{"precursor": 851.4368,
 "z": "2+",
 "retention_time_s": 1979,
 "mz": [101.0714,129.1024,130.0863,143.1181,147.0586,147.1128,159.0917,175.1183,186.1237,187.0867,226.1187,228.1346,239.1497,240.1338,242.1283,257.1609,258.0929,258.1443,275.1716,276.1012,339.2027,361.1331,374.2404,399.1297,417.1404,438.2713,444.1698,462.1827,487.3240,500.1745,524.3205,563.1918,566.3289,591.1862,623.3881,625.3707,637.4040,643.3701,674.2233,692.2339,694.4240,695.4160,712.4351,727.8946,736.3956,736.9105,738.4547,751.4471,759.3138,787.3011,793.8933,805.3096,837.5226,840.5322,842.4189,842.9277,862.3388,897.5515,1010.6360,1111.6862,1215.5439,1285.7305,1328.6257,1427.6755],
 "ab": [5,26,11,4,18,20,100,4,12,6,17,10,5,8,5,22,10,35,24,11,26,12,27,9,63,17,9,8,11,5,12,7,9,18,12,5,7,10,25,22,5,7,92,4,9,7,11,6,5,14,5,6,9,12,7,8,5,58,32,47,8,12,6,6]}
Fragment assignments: none made
First choice: no confident match

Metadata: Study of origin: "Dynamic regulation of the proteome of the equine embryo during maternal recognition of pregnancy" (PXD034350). Sample organism: Equus caballus. Experimental condition: material: embryo (conceptus). The proteins had been digested by trypsin. The measurements used Q Exactive HF as the mass spectrometer and HCD for fragmentation.